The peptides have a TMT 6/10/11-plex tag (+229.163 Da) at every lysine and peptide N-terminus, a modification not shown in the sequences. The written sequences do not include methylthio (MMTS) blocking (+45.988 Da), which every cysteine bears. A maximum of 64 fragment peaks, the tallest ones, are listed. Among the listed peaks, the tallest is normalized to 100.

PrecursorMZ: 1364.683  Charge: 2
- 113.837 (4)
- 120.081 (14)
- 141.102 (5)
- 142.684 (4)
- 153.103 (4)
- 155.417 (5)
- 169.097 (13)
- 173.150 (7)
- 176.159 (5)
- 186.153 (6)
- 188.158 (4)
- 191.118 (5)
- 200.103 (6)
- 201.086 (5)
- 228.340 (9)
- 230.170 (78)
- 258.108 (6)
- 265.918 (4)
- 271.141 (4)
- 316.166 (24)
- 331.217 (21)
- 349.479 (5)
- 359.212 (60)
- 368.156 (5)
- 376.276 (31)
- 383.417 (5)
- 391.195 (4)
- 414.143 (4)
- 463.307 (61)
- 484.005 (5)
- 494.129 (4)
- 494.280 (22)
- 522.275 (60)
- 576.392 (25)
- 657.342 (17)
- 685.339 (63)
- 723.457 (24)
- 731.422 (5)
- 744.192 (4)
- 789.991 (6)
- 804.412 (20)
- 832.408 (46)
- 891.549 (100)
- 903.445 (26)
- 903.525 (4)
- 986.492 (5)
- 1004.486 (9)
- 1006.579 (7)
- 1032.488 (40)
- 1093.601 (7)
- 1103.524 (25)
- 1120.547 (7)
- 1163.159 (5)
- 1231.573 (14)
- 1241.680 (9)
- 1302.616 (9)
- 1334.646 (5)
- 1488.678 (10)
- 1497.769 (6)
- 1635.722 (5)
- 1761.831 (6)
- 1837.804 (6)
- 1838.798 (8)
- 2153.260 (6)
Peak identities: 376.276 is y1, 463.307 is y2, 576.392 is y3, 723.457 is y4, 891.549 is y6, 1006.579 is y7, 1093.601 is y8, 1497.769 is y12, 359.212 is b1, 522.275 is b2, 685.339 is b3, 832.408 is b4, 903.445 is b5, 1032.488 is b6, 1103.524 is b7, 1231.573 is b8, 1302.616 is b9, 1488.678 is b11, 1837.804 is b14, 804.412 is y13-H2O^2, 331.217 is a1, 494.280 is a2, 657.342 is a3, 1004.486 is a6, 141.102 is internal PA-CO, 169.097 is internal PA, 200.103 is internal AQ, 201.086 is internal AE, 258.108 is internal AAD, 271.141 is internal AQA, 316.166 is internal PAF, 120.081 is immonium F, 230.170 is intact tag, 1838.798 is b14+i
ID: EYYFAEAQAADFSDPAFISK [very strong, 99%]
Modified residues: only the fixed ones
Matched intensity: 85%
Protein match: Heparin cofactor 2 (SERPIND1, P47776)
Organism: Oryctolagus cuniculus
Precursor neutral mass: 2727.351 Da
Residues the ladder does not order: A10-D11, P15-A16

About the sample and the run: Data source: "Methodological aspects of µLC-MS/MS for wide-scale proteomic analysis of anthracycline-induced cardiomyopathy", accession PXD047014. The sample was sourced from Oryctolagus cuniculus. Experimental condition: strain: New Zealand White; material: left ventricular myocardium; tmt channels: daunorubicin-treated and saline control, 3 animals each. Protein digestion was performed with trypsin. Recorded with HCD fragmentation (instrument: Q Exactive).